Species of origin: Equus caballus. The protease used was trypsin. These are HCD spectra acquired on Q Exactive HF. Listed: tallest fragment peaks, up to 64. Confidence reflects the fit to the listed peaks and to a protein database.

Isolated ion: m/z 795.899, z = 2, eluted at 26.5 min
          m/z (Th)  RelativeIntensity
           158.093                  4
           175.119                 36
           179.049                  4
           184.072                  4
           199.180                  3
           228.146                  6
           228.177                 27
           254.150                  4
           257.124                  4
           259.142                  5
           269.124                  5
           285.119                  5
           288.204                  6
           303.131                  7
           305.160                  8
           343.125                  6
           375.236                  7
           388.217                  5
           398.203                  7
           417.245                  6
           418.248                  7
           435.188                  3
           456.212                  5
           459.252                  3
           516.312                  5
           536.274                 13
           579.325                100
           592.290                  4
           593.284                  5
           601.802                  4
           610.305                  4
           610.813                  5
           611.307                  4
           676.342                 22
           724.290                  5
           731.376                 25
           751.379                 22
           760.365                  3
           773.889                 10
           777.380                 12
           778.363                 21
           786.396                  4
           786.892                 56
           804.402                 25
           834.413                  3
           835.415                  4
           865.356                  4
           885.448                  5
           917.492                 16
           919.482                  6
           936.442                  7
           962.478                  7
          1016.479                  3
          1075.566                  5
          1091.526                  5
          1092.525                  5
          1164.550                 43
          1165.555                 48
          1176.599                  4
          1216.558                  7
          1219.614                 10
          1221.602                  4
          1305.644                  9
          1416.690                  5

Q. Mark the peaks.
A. [(175.12, "y_1 +R"), (375.24, "y_3 +VT"), (834.41, "y_7"), (962.48, "y_8 +Q"), (1075.57, "y_9 +L"), (1176.60, "y_10 +T"), (1305.64, "y_11 +E"), (731.38, "y_12²⁺ +R"), (885.45, "b_7"), (1016.48, "b_8 +M"), (1216.56, "b_10 +AE"), (1416.69, "b_12 +VT"), (158.09, "y_1-NH3"), (259.14, "y_2-NH3"), (269.12, "b_2-NH3"), (611.31, "b_5-H2O"), (786.89, "parent-H2O²⁺"), (835.42, "y_7 isotope")]

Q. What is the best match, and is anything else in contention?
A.
1. ERETLQQMAEVTR 0.99

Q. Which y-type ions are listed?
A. y1, y3, y7, y8, y9, y10, y11 and y12.

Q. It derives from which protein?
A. Glucosidase 2 subunit beta (PRKCSH, F6WTL6), residues 227 to 239.

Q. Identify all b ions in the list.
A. b7, b8, b10 and b12.

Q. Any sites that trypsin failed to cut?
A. n = 1; after R2.